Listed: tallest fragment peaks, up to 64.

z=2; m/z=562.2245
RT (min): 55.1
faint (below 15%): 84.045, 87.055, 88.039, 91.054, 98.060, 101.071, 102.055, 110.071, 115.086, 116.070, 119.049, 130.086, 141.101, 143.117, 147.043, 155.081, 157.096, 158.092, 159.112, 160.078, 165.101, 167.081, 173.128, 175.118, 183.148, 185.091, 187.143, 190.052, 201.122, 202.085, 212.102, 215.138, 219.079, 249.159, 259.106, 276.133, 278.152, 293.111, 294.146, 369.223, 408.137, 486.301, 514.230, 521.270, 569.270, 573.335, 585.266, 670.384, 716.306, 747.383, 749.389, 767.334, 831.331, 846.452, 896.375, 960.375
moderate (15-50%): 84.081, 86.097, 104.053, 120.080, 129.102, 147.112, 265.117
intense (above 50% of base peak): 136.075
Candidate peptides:
  YEDMAGYM[Oxidation]K (confidence 0.95)
PTMs: oxidation on M8 | Formula: C48H70N10O17S2 | Calculated monoisotopic mass: 1122.4362 Da | Precursor mass error: -1.5 ppm | Matched intensity: 52% | Cleavages seen: 7 of 8 | Protein's organism: Sparus aurata | Measured neutral mass: 1122.434 Da | Residues whose order the peaks leave open: G6-Y7
Annotated peaks: immonium E-H2O (84.05), immonium K-NH3 (84.08), immonium D (88.04), immonium E (102.06), immonium M (104.05), y1-H2O (129.10), y1-NH3 (130.09), immonium Y (136.08), y1 (147.11), a2 (265.12), b2 (293.11), y2 (294.15), b3 (408.14), y4 (514.23), y5-CH4SO (521.27), y5 (585.27), y6 (716.31), y7-CH4SO (767.33), y7 (831.33), y8-CH4SO (896.38), y8 (960.38)

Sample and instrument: Origin (species): Sparus aurata. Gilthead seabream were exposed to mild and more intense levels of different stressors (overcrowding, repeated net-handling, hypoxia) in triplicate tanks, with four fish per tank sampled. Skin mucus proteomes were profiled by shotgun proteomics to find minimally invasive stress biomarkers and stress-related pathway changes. The sample: material: skin mucus; treatment: hypoxia. The proteins underwent trypsin digestion. Mass spectrometer: Q Exactive.